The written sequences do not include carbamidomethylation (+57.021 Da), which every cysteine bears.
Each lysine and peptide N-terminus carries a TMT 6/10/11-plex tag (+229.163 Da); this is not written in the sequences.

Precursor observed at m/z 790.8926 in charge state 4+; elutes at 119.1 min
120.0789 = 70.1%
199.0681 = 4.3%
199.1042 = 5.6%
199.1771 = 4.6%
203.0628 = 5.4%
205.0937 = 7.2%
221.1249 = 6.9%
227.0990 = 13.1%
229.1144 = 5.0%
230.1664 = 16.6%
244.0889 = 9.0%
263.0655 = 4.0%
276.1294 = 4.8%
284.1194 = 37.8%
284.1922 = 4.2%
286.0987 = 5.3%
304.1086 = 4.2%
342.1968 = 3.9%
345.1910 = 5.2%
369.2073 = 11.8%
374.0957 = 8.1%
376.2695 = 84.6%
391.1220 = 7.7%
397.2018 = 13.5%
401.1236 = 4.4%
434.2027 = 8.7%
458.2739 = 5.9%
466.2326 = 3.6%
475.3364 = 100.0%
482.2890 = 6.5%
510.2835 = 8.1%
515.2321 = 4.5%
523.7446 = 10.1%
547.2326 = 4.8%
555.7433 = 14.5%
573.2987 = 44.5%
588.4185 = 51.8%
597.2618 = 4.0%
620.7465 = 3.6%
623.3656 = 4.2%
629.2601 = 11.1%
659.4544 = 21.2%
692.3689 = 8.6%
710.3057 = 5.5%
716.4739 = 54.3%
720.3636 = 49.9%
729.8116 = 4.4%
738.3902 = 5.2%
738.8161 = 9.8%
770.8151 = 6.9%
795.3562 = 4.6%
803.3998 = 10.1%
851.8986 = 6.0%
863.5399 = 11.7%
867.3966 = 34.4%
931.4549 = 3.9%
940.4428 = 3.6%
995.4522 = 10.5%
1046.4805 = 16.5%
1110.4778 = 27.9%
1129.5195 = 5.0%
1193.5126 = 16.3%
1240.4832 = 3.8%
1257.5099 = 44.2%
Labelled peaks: 376.2695: y1 +K, 475.3364: y2 +V, 588.4185: y3 +L, 659.4544: y4 +A, 716.4739: y5 +G, 863.5399: y6 +F, 345.1910: b1 +D, 458.2739: b2 +L, 573.2987: b3 +D, 720.3636: b4 +F, 867.3966: b5 +M(ox), 995.4522: b6 +Q, 1110.4778: b7 +D, 1257.5099: b8 +M(ox), 803.3998: b5-CH4SO, 931.4549: b6-CH4SO, 1046.4805: b7-CH4SO, 1193.5126: b8-CH4SO, 1240.4832: b8-NH3, 692.3689: a4, 199.1042: int. PE-CO, 203.0628: int. DS, 205.0937: int. FG, 227.0990: int. PE, 229.1144: int. LD, 244.0889: int. QD, 263.0655: int. DM(ox), 276.1294: int. FGA, 284.1194: int. PEG, 284.1922: int. GLL, 286.0987: int. SDT-H2O, 304.1086: int. SDT, 342.1968: int. LLD, 391.1220: int. M(ox)QD, 397.2018: int. PEGL, 510.2835: int. PEGLL, 623.3656: int. PEGLLL, 120.0789: Imm-F, 230.1664: cleaved tag
Best match: DLDFM(ox)QDM(ox)PEGLLLDSDTFGALVK
ID confidence: 99%
Formula: C134[13C]8H224N28[15N]2O46S2; Calculated mass: 3159.5762 Da; Error: -11.0 ppm; Cleavages seen: 14 of 23; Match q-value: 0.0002; Source protein: Phosphatidylinositol 4-phosphate 5-kinase type-1 gamma (Pip5k1c, O70161); Position in protein: 277-300; Organism: Mus musculus; Neutral mass: 3159.541 Da

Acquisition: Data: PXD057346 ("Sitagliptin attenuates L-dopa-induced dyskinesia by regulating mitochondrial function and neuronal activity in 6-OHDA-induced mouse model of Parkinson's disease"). Sample species: Mus musculus. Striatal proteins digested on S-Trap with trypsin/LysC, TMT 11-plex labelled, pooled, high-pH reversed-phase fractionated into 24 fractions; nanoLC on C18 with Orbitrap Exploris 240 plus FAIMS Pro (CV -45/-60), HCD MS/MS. Digest: trypsin. MS2 spectra: HCD, acquired on Orbitrap Exploris 240.